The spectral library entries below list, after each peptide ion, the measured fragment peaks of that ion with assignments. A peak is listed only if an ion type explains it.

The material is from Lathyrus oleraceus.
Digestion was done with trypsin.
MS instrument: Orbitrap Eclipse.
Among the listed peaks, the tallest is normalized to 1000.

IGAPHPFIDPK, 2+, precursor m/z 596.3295
(1078.568,109) (y(10))
(950.513,58) (y(8))
(948.498,768) (b(9))
(716.400,194) (y(6))
(707.355,181) (int(PHPFID))
(587.319,71) (precursor-H2O(2+))
(539.788,332) (y(10)(2+))
(476.263,211) (b(5))
(473.241,163) (int(PFID))
(448.268,63) (a(5))
(244.166,1000) (y(2))
(235.119,116) (int(PH))
(226.155,141) (y(2)-H2O)
(147.112,111) (y(1))
(129.102,158) (y(1)-H2O)
(120.080,96) (Imm-F)
(86.096,126) (Imm-L/I)
Assignment confidence: confident

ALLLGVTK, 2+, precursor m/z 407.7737
(743.500,31) (y(7))
(630.418,552) (y(6))
(612.404,32) (y(6)-H2O)
(517.335,395) (y(5))
(404.251,374) (y(4))
(386.240,26) (y(4)-H2O)
(383.265,42) (int(LLGV))
(371.230,51) (int(LGVT))
(347.229,60) (y(3))
(298.213,46) (b(3))
(284.197,161) (int(LLG))
(270.182,38) (int(LGV))
(258.145,86) (int(GVT))
(248.161,410) (y(2))
(230.150,100) (y(2)-H2O)
(227.176,95) (int(LL))
(199.181,183) (int(LL-CO))
(185.129,232) (b(2))
(157.133,957) (a(2))
(147.113,135) (y(1))
(130.086,65) (y(1)-NH3)
(129.102,221) (y(1)-H2O)
(86.096,1000) (Imm-L/I)
(84.081,97) (Imm-K-NH3)
(72.081,41) (Imm-V)
Assignment confidence: confident

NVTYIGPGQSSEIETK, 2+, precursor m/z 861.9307
(1509.746,88) (y(14))
(1408.698,119) (y(13))
(1245.636,316) (y(12))
(1132.551,1000) (y(11))
(1114.541,67) (y(11)-H2O)
(1075.529,447) (y(10))
(1057.518,26) (y(10)-H2O)
(978.477,57) (y(9))
(921.455,26) (y(8))
(793.397,101) (y(7))
(706.363,47) (y(6))
(648.336,30) (b(6))
(623.322,51) (y(12)(2+))
(591.315,47) (b(5))
(566.781,67) (y(11)(2+))
(538.269,76) (y(10)(2+))
(490.288,41) (y(4))
(478.231,66) (b(4))
(460.221,285) (b(4)-H2O)
(378.203,29) (int(TYI))
(377.205,34) (y(3))
(359.194,29) (y(3)-H2O)
(340.164,22) (int(GPGQ))
(315.167,121) (b(3))
(297.157,343) (b(3)-H2O)
(265.119,92) (int(TY))
(248.161,48) (y(2))
(237.124,91) (int(TY-CO))
(214.119,175) (b(2))
(186.124,224) (a(2))
(136.076,28) (Imm-Y)
Assignment confidence: confident